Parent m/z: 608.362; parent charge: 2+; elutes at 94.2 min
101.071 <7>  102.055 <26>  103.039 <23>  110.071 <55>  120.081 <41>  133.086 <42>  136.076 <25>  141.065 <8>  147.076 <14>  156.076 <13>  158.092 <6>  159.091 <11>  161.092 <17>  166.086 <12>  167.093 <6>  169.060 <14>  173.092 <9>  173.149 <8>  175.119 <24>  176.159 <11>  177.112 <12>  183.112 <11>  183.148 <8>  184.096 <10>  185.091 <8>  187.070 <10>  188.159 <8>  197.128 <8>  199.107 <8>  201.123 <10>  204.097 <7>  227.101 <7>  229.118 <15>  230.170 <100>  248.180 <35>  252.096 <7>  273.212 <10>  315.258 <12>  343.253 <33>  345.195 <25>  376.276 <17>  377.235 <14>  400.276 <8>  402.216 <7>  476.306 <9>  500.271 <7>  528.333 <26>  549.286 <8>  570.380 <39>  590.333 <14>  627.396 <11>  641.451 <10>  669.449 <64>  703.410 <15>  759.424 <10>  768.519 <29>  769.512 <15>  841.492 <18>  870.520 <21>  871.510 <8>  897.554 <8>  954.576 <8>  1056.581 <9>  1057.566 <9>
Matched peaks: immonium E = 102.055, y(2) = 161.092, whole tag = 230.170, a(1) = 315.258, b(1) = 343.253, b(4) = 570.380, a(5) = 641.451, b(5) = 669.449, b(6) = 768.519, b(7) = 897.554, b(8) = 954.576
ID: [TMT6plex]-ILGGVVEGTAA
P(correct): 0.99
Mods: a TMT 6/10/11-plex tag on the N-terminus; Chemical formula: C51[13C]4H95N12[15N]O17; Explained intensity: 32%; From protein: VWFD domain-containing protein (A0A3Q2HF40); Neutral mass: 1214.709 Da

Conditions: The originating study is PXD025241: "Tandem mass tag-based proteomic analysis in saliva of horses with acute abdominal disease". Material from Equus caballus was analysed. Experimental condition: material: saliva; mixed conditions: acute abdominal disease and healthy horses with pooled internal standard. Digestion enzyme: trypsin. Acquisition instrument: Q Exactive Plus.